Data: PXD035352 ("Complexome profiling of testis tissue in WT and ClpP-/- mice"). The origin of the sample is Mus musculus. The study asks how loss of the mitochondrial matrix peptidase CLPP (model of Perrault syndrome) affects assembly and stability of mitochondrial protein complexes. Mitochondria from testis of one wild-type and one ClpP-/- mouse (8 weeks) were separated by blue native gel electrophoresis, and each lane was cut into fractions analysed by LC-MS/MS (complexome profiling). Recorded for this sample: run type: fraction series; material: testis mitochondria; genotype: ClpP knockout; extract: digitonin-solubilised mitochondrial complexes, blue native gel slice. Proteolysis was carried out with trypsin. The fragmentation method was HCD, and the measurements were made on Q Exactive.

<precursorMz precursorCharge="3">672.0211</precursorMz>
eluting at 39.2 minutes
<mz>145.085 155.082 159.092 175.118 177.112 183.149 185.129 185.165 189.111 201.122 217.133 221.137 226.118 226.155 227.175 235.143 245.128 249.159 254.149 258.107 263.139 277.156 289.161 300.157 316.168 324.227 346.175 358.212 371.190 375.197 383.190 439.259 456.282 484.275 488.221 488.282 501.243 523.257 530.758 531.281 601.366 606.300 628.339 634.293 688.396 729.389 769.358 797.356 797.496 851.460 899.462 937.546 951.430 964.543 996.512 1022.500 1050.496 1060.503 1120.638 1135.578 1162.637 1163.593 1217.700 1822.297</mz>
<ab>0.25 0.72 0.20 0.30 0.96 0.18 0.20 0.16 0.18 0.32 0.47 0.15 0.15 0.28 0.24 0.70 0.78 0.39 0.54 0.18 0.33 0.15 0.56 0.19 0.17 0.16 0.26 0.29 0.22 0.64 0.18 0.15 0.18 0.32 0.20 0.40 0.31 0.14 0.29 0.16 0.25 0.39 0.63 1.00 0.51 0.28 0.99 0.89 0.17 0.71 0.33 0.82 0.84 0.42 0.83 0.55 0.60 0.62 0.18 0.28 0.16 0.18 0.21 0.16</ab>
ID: RDFSQYPGVLYSLLGGNK (firm, 99%)
Molecular formula: C92H140N24O27
Intensity explained: 37%
Cleavages seen: 10 of 17
Protein's organism: Mus musculus
Observed mass: 2013.041 Da
Annotated peaks:
| m/z | ion |
|---|---|
| 375.197 | y4 |
| 488.282 | y5 |
| 601.366 | y6 |
| 688.396 | y7 |
| 851.460 | y8 |
| 964.543 | y9 |
| 1120.638 | y11 |
| 634.293 | b5 |
| 797.356 | b6 |
| 951.430 | b8 |
| 1050.496 | b9 |
| 488.221 | b4-H2O |
| 606.300 | a5 |
| 769.358 | a6 |
| 1022.500 | a9 |
| 254.149 | int PGV |